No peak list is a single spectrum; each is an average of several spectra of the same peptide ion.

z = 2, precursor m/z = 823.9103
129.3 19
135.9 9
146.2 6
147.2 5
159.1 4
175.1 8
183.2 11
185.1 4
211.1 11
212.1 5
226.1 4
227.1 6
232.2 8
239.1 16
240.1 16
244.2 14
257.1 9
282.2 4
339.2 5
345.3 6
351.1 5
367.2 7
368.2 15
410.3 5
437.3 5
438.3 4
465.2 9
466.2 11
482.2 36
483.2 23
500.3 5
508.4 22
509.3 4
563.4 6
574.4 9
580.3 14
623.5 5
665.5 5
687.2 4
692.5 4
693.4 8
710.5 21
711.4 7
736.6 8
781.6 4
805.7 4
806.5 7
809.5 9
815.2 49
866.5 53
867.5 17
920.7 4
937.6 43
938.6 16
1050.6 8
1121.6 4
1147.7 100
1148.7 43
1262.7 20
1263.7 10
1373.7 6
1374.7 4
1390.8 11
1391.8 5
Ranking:
1) QQQDPLAGVSDYLGR, 0.99
PTMs: none | Elemental formula: C70H111N21O25 | Monoisotopic mass: 1645.8060 Da | Backbone bonds with an ion: 12 of 14
Peak assignments: 175.1 [y1]; 232.2 [y2]; 239.1 [b2-H2O]; 240.1 [b2-NH3]; 257.1 [b2]; 345.3 [y3]; 367.2 [b3-H2O]; 368.2 [b3-NH3]; 482.2 [b4-H2O]; 500.3 [b4]; 508.4 [y4]; 509.3 [y4 13C]; 574.4 [y11++]; 580.3 [b5-NH3]; 623.5 [y5]; 693.4 [b6-NH3 or y6-NH3]; 710.5 [y6 or b6]; 781.6 [b7]; 809.5 [y7]; 815.2 [p-H2O++]; 866.5 [y8]; 867.5 [y8 13C]; 937.6 [y9]; 938.6 [y9 13C]; 1050.6 [y10]; 1121.6 [b11-H2O]; 1147.7 [y11]; 1148.7 [y11 13C]; 1262.7 [y12]; 1263.7 [y12 13C]; 1373.7 [y13-NH3]; 1374.7 [y13-NH3 13C]; 1390.8 [y13]; 1391.8 [y13 13C]

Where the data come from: The sample was taken from Zea mays. The experiment used HCD for fragmentation. Fragments were measured at unit resolution, so match them within 0.5 m/z.